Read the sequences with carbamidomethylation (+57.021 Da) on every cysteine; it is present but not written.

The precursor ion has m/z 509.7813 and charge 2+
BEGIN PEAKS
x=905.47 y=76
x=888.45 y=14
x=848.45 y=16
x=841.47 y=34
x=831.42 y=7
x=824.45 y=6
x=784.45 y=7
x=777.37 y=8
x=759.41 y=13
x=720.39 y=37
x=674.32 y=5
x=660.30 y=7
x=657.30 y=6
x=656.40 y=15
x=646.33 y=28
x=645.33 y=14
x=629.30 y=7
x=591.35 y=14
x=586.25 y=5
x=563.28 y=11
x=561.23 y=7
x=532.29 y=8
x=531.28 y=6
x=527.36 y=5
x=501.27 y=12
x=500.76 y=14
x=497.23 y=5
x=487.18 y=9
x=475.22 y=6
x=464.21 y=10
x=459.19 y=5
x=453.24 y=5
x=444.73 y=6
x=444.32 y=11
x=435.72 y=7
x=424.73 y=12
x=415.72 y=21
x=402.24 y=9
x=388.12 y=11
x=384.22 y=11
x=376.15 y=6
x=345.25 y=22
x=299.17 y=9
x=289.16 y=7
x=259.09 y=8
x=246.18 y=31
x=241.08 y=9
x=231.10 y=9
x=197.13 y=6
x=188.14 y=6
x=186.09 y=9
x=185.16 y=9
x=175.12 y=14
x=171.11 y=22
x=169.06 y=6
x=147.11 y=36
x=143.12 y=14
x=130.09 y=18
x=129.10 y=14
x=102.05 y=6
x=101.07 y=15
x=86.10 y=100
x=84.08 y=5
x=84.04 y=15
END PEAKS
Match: LGQEM(ox)VVVK
Match confidence: firm, 99%
Also possible: -
PTMs: oxidation on M5
Molecular formula: C44H79N11O14S
Cleavages seen: 8 of 8
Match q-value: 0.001
Protein: S-layer protein (slp, Q6M088)
Position in protein: 254-262
Measured neutral mass: 1017.548 Da
Stretches of unproven order: none
Fragment matches: 86.10 -> imm L/I, 905.47 -> y8, 720.39 -> y6, 147.11 -> y1, 841.47 -> y8-CH4SO, 246.18 -> y2, 345.25 -> y3, 171.11 -> b2, 415.72 -> y7-H2O²⁺, 130.09 -> y1-NH3, 848.45 -> y7, 84.04 -> imm E-H2O, 101.07 -> imm Q, 656.40 -> y6-CH4SO, 143.12 -> a2, 888.45 -> y8-NH3, 591.35 -> y5, 129.10 -> y1-H2O, 501.27 -> p-NH3²⁺, 424.73 -> y7²⁺, 444.32 -> y4, 299.17 -> b3, 186.09 -> int(GQ), 831.42 -> y7-NH3, 784.45 -> y7-CH4SO, 475.22 -> int(EM(ox)VV), 376.15 -> int(EM(ox)V), 102.05 -> imm E, 444.73 -> y8-NH3²⁺, 674.32 -> b6, 84.08 -> imm K-NH3, 453.24 -> y8²⁺, 527.36 -> y5-CH4SO

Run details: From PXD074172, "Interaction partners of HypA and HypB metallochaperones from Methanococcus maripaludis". The sample was taken from Methanococcus maripaludis. Sample conditions: material: Strep-Tactin affinity-purified protein complexes. Enzyme used for proteolysis: trypsin. Instrument for these spectra: Orbitrap Fusion Lumos.